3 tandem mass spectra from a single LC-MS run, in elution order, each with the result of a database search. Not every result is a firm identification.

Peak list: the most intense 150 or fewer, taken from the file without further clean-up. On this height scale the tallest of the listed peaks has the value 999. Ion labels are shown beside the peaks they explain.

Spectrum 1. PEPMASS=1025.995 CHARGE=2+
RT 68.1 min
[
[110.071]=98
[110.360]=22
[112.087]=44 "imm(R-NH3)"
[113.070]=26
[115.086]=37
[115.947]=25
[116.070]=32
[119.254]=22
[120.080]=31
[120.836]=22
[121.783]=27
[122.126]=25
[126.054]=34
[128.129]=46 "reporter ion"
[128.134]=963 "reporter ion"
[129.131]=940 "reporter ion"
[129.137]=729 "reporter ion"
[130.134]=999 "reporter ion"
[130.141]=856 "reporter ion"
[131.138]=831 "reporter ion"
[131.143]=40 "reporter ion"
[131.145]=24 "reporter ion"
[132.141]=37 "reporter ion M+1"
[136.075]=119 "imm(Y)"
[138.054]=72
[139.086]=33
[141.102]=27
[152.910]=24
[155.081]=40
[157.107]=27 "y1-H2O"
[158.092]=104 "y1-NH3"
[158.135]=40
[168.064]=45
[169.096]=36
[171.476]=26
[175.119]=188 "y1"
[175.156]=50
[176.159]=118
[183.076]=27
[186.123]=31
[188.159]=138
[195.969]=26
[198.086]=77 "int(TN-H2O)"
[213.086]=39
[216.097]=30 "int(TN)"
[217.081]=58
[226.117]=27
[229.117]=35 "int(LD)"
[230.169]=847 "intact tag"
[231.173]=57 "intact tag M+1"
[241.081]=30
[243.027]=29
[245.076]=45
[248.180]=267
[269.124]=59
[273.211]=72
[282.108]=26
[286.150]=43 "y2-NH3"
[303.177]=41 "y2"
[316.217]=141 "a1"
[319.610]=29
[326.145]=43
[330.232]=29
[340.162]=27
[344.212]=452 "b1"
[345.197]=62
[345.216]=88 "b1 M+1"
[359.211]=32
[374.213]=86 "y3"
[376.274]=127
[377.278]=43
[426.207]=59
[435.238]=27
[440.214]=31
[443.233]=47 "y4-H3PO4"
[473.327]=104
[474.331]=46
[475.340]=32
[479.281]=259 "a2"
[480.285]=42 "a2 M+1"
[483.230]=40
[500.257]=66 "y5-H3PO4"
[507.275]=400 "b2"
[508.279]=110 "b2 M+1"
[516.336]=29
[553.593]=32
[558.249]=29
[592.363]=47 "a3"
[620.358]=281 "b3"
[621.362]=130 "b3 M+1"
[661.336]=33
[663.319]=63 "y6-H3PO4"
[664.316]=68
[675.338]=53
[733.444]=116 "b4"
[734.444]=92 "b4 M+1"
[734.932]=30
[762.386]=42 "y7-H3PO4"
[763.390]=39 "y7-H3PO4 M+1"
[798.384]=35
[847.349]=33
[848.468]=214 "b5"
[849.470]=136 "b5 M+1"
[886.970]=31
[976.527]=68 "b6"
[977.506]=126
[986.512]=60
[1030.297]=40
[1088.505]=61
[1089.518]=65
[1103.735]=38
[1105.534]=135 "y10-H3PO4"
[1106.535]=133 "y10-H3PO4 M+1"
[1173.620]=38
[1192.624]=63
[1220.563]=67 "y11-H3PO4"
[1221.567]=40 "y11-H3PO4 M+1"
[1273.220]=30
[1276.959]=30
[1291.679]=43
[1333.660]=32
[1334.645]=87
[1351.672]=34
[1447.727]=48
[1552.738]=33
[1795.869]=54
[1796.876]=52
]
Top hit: (+229.16)-NYILDQTNVYGS(+79.97)AQR (prob. 99%)
Intensity explained: 73%
Backbone bonds with an ion: 9 of 14

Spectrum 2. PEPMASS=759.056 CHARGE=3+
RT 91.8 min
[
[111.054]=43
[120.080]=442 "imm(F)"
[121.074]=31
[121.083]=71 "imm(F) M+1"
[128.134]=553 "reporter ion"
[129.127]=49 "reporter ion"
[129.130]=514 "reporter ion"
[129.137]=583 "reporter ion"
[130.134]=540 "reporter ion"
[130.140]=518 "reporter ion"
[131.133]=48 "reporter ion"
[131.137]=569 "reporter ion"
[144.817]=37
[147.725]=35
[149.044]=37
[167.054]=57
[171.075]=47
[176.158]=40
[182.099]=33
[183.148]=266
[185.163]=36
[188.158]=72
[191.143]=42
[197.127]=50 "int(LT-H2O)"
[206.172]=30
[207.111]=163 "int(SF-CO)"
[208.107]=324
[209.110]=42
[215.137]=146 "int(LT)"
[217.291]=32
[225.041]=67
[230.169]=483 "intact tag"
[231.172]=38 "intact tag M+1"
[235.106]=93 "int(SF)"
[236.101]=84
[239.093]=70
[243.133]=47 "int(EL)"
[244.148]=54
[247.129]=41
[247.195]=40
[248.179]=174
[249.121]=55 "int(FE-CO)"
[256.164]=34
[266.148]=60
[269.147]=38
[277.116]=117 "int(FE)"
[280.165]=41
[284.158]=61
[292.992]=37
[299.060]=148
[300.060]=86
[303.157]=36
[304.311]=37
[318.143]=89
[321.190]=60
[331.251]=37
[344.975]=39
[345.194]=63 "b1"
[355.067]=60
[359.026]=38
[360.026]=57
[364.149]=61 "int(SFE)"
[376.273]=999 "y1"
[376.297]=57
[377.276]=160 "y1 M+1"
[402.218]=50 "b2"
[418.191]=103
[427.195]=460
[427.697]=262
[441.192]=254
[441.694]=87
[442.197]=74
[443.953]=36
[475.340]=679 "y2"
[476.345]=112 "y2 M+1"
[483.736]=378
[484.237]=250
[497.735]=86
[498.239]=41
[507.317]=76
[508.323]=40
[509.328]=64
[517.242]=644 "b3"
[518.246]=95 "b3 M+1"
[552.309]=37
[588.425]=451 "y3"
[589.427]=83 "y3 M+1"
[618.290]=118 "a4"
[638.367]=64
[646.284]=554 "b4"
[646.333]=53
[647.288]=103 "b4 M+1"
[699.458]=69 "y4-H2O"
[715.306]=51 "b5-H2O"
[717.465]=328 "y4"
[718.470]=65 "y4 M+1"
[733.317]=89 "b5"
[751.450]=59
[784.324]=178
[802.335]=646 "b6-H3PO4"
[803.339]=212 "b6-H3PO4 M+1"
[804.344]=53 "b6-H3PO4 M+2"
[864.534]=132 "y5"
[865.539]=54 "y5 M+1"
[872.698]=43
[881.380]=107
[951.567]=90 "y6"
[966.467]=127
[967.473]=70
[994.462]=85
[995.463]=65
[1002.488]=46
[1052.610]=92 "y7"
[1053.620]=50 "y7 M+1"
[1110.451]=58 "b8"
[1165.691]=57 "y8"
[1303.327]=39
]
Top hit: (+229.16)-DGDESS(+79.97)PILTSFELVK(+229.16) (prob. 98%)
Intensity explained: 66%
Backbone bonds with an ion: 13 of 15

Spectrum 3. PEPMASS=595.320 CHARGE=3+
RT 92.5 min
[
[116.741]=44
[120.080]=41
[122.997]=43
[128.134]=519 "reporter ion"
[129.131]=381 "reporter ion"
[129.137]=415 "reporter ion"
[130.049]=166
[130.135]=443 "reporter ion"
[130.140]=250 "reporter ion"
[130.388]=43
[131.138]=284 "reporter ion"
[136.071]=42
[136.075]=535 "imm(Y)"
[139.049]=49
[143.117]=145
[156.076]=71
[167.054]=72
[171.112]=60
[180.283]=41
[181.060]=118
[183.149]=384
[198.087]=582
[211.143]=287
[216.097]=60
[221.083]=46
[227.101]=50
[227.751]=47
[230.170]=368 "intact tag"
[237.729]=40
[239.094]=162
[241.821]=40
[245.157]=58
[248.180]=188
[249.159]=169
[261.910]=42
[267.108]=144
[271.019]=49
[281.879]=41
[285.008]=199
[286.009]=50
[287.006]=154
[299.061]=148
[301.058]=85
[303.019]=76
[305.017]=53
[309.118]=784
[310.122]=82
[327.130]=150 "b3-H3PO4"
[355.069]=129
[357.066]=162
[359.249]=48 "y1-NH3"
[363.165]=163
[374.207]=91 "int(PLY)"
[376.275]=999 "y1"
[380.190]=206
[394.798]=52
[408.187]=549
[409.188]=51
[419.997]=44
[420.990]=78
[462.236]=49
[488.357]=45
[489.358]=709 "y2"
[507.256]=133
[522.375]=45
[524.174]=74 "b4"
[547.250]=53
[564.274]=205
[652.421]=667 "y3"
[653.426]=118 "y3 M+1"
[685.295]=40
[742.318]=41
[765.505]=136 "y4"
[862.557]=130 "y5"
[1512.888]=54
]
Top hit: (+42.01)-SS(+79.97)QVVGIEPLYIK(+229.16) (prob. 80%); or (+42.01)-S(+79.97)SQVVGIEPLYIK(+229.16) (prob. 15%)
Too few site-determining ions to place the modification firmly.

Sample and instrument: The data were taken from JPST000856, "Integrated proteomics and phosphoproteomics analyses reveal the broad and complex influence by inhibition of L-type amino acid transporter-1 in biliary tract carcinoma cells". The biological source of the sample is Homo sapiens. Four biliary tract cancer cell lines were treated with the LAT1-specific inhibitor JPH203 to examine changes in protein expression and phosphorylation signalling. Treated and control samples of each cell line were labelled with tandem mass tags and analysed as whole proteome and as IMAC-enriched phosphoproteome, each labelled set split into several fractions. Sample conditions: strain: KKU-213; material: biliary tract cancer cells; extract: IMAC phosphopeptide enrichment. The proteins were cleaved with trypsin. The peptides were measured on Q Exactive.